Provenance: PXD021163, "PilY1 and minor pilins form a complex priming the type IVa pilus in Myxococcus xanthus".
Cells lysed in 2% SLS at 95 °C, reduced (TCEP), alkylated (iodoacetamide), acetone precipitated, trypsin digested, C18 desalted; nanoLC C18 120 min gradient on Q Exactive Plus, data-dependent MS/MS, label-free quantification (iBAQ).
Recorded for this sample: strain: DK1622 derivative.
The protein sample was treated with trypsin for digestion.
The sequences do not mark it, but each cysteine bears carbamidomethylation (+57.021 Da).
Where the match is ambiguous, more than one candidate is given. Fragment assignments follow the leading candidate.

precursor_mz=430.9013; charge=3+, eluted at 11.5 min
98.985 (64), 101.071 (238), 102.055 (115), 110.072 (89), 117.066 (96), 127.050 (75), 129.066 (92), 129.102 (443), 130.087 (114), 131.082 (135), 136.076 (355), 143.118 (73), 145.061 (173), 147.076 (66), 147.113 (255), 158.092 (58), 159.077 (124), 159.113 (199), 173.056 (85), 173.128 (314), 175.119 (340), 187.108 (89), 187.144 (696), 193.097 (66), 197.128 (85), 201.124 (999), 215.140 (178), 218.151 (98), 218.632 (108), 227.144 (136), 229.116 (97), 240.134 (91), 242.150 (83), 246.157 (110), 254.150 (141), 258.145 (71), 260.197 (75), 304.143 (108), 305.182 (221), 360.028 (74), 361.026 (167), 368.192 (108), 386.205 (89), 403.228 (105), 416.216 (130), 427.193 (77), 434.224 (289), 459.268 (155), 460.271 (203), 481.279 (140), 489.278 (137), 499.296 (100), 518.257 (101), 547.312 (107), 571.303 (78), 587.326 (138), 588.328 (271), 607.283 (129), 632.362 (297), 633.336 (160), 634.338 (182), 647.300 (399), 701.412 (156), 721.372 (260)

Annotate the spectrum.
{"147.113": "y1", "218.151": "y2", "305.182": "y3", "434.224": "y4", "547.312": "y5", "634.338": "y6", "721.372": "y7", "258.145": "b2", "386.205": "b3", "499.296": "b4", "129.102": "y1-H2O", "130.087": "y1-NH3", "201.124": "y2-NH3", "416.216": "y4-H2O", "240.134": "b2-H2O", "368.192": "b3-H2O", "481.279": "b4-H2O", "102.055": "a1", "101.071": "immonium Q"}

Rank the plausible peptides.
EKQIASSIESAK
Chance of being right: 0.99
Other possibilities: nothing close

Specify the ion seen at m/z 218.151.
m/z 218.151: y2, the last 2 residues (AK), charge 1+.

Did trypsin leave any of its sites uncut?
Missed sites: 1, after K2.

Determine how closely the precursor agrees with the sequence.
The computed m/z is 430.9015; the error is therefore -0.5 ppm.

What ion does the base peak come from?
The ion at m/z 201.124 is y2-NH3, corresponding to the last 2 residues (AK), charge 1+ after loss of ammonia.